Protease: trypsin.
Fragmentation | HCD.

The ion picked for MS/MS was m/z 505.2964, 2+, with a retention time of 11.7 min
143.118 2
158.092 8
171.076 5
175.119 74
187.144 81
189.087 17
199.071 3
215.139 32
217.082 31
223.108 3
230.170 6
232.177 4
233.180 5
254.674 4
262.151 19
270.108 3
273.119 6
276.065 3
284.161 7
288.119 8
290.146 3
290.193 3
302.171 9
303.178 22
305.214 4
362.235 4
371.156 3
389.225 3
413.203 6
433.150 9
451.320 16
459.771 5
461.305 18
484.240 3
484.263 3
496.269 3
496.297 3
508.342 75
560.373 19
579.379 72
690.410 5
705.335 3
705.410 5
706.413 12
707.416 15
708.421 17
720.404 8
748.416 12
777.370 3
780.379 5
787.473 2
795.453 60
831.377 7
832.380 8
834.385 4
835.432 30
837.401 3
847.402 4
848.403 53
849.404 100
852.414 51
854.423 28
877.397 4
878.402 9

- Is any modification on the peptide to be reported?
  Yes, list a TMTpro tag on K7.

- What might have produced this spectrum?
  #1 TLSEAGK[TMTpro] | 99%

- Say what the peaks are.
  451.320 y1+; 508.342 y2+; 579.379 y3+; 708.421 y4+; 795.453 y5+; 215.139 b2+; 302.171 b3+; 690.410 y4-H2O+; 389.225 y5-H2O++; 284.161 b3-H2O+; 413.203 b4-H2O+; 484.240 b5-H2O+; 187.144 a2+; 270.108 internal-SEA-H2O; 288.119 internal-SEA; 305.214 cleaved tag

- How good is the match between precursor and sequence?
  Using the theoretical m/z of 505.2961, one obtains an error of +0.6 ppm.